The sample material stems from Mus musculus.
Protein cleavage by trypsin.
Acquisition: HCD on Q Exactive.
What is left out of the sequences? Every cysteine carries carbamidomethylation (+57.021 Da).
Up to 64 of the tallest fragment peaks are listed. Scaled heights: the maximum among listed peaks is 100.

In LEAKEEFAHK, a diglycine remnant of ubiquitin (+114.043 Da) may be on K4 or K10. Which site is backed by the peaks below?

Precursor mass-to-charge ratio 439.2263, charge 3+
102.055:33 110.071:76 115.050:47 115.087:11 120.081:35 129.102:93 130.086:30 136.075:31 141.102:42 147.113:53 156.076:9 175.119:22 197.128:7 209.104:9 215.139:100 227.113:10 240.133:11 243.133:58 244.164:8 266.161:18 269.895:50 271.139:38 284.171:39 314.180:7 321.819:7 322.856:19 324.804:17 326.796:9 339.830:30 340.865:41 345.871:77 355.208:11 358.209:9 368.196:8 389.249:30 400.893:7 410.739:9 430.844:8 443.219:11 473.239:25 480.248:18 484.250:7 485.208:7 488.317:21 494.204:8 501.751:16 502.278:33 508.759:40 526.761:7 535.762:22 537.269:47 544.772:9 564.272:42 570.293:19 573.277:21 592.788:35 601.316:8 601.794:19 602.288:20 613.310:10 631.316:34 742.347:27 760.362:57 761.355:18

y1 at 147.113, y2 at 284.171 and y6 at 760.362: consistent with K4, not with K10. The modified site is K4, giving LEAK(+114.04)EEFAHK.

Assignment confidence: secure
Identified fragments: 215.139 -> a2, 129.102 -> y1-H2O, 110.071 -> H immonium, 243.133 -> b2, 760.362 -> y6, 147.113 -> y1, 537.269 -> y8 2+, 284.171 -> y2, 592.788 -> y9-H2O 2+, 120.081 -> F immonium, 631.316 -> y5, 502.278 -> y4, 102.055 -> E immonium, 130.086 -> y1-NH3, 742.347 -> y6-H2O, 601.794 -> y9 2+, 266.161 -> y2-H2O, 501.751 -> y7 2+, 355.208 -> y3, 613.310 -> y5-H2O